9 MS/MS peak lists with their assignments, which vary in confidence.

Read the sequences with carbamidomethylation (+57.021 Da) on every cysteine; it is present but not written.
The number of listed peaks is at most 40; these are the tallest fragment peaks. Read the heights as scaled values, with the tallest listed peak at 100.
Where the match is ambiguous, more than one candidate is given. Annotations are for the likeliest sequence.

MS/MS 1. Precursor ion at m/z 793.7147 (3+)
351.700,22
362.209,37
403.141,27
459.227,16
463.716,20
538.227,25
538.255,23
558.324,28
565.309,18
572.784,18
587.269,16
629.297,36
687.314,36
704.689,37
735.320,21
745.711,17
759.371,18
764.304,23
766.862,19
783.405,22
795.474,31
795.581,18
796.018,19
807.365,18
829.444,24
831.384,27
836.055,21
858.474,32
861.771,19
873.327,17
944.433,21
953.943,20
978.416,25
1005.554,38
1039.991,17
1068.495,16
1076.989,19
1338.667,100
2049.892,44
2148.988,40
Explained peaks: 558.324 (y5), 858.474 (y8 +DGK), 1005.554 (y9 +F), 831.384 (b8), 2049.892 (b19), 2148.988 (b20 +V)
Assignment: FGSFHSPALEDADFDGKPMVLV 0.85

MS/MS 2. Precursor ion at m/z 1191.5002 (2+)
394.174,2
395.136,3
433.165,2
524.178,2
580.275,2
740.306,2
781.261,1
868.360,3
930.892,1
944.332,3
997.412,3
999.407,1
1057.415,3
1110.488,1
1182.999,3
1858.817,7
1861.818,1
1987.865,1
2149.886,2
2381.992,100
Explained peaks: 394.174 (y3 +CSK), 580.275 (y5 +SV), 740.306 (y6 +C), 868.360 (y7 +Q), 997.412 (y8 +E), 1110.488 (y9 +L), 1858.817 (y15), 1987.865 (y16 +E), 395.136 (b3 +AYC), 524.178 (b4 +E), 781.261 (b6 +PC), 944.332 (b7 +Y), 1057.415 (b8 +I), 1182.999 (precursor-NH3²⁺), 2381.992 (precursor)
Assignment: AYCEPCYINTLEQCSVCSK 0.99

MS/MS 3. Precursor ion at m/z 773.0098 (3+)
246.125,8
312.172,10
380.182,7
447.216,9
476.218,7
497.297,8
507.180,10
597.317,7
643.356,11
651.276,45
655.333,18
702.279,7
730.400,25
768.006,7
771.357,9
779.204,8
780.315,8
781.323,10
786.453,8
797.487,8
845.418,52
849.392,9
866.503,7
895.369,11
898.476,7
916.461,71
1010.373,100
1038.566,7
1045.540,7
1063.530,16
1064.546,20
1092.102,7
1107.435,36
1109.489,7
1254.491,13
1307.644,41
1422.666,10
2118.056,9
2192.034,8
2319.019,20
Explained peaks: 312.172 (y2 +HR), 643.356 (y5 +FLA), 730.400 (y6 +S), 845.418 (y7 +D), 916.461 (y8 +A), 1063.530 (y9 +F), 1307.644 (y11 +PF), 1422.666 (y12 +D), 1010.373 (b9), 1107.435 (b10 +P), 1254.491 (b11 +F), 1045.540 (y9-H2O), 651.276 (b6-H2O), 780.315 (b7-H2O)
Assignment: M[+15.9949]LSSSFED[-18.0106]DPFFADSFLAHR 0.15 / M[+15.9949]LSSSFE[-18.0106]DDPFFADSFLAHR 0.15 / M[+15.9949]LS[-18.0106]SSFEDDPFFADSFLAHR 0.15 / M[+15.9949]LSS[-18.0106]SFEDDPFFADSFLAHR 0.15

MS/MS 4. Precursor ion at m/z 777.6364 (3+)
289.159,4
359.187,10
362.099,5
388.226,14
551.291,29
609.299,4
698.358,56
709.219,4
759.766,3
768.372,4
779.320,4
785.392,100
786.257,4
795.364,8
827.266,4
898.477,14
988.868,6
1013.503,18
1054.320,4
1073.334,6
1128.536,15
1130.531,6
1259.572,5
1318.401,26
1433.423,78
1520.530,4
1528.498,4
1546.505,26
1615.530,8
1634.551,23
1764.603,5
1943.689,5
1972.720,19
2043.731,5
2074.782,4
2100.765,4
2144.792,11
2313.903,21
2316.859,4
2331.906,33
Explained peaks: 289.159 (y2 +NR), 388.226 (y3 +V), 551.291 (y4 +Y), 698.358 (y5 +F), 785.392 (y6 +S), 898.477 (y7 +L), 1013.503 (y8 +D), 1128.536 (y9 +D), 1259.572 (y10 +M), 1972.720 (y16), 2144.792 (y18 +AT), 359.187 (b4), 1318.401 (b12), 1433.423 (b13 +D), 1546.505 (b14 +L), 1943.689 (b17 +SFY), 768.372 (y6-NH3), 1054.320 (b10-H2O), 1528.498 (b14-H2O), 1615.530 (b15-H2O), 362.099 (int MDD)
Assignment: SVATP[+15.9949]EGECSMDDLSFYVNR and a calcium ion in place of two protons (+37.947 Da), position not fixed by the fragments 0.80 / SVATPEGECSM[+15.9949]DDLSFYVNR and a calcium ion in place of two protons (+37.947 Da), position not fixed by the fragments 0.10

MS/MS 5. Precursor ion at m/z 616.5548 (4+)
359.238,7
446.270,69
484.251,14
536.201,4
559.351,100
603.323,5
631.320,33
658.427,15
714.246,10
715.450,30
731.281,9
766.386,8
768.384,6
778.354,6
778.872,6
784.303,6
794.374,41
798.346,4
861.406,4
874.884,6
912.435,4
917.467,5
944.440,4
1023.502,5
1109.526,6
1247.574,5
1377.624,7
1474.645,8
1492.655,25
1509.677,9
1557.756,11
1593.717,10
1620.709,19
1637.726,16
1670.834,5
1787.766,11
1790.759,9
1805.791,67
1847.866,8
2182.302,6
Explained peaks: 359.238 (y3 +AIR), 446.270 (y4 +S), 559.351 (y5 +I), 658.427 (y6 +V), 715.450 (y7 +G), 778.872 (y14²⁺), 484.251 (b4), 631.320 (b5 +F), 794.374 (b6 +Y), 1109.526 (b9 +LN[+0.9840]S), 1377.624 (b11 +HM), 1492.655 (b12 +D), 1620.709 (b13 +Q), 874.884 (b14²⁺ +Q), 1805.791 (b15 +G), 1474.645 (b12-H2O), 1787.766 (b15-H2O), 603.323 (a5), 766.386 (a6)
Assignment: TRPEFYLN[+0.9840]SHMDQQGVISAIR 0.95

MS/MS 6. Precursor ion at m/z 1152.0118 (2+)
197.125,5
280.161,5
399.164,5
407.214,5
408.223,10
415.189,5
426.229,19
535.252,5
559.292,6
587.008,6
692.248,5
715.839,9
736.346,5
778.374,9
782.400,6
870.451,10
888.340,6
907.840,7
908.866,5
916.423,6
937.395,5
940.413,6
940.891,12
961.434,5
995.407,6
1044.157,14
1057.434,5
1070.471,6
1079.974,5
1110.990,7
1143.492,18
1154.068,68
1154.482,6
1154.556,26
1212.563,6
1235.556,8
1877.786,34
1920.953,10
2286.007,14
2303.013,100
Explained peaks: 535.252 (y4), 1877.786 (y16), 197.125 (b2 +[+26.0157]-LG), 426.229 (b4 +TQ), 280.161 (b3-H2O), 408.223 (b4-H2O), 778.374 (b8-H2O), 1143.492 (precursor-NH3²⁺), 2303.013 (precursor)
Assignment: [+26.0157]-LGTQPDSASSTYQENYEQMK 0.40

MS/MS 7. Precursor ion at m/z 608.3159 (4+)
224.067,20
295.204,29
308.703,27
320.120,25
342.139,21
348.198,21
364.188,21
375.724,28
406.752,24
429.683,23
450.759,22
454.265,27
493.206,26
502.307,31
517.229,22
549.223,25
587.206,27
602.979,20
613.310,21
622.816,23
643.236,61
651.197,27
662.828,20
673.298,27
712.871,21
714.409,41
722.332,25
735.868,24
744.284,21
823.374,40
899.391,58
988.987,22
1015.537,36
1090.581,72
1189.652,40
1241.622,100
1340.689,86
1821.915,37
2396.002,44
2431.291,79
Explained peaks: no ion series assigned
Assignment: unidentified

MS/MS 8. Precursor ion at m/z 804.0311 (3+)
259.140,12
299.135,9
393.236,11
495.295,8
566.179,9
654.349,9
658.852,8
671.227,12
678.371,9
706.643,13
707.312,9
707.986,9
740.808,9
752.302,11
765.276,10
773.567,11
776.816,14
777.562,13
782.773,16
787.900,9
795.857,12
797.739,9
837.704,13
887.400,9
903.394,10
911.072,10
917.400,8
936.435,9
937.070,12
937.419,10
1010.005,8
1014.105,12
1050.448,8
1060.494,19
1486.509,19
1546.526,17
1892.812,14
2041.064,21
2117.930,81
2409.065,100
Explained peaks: 752.302 (y11²⁺), 1050.448 (y8-H2O)
Assignment: RTHTGEKPFQCEFEGCDRR 0.25 / YKPQSLPDHKWEMCTSMDR as its M+1 isotope 0.20

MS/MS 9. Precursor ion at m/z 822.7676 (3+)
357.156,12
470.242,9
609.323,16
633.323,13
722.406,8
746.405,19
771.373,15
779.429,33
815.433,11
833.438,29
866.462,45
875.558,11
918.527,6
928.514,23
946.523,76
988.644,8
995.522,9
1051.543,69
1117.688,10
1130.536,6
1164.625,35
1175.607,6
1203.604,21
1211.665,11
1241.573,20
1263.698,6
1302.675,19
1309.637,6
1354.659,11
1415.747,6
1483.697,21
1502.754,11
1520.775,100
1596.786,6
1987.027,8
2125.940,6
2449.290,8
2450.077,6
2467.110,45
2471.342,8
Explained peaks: 609.323 (y5), 722.406 (y6 +I), 779.429 (y7 +G), 866.462 (y8 +S), 1051.543 (y10 +GQ), 1164.625 (y11 +L), 1263.698 (y12 +V), 1520.775 (y14 +PC), 633.323 (b5), 746.405 (b6 +L), 833.438 (b7 +S), 946.523 (b8 +I), 1203.604 (b10 +PC), 1302.675 (b11 +V), 1415.747 (b12 +L), 1502.754 (y14-H2O), 815.433 (b7-H2O), 928.514 (b8-H2O), 918.527 (a8), 1175.607 (a10), 357.156 (int PCV), 470.242 (int IPCV)
Assignment: KEEVFLSIPCVLGQSGITDFVK 0.99

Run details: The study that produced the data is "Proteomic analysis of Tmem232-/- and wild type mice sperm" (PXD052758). Organism(s): Mus musculus. The peptides come from proteins digested with trypsin. Measured on timsTOF Pro. The peak lists were processed by MaxQuant, which moves fragments of known charge to their 1+ m/z.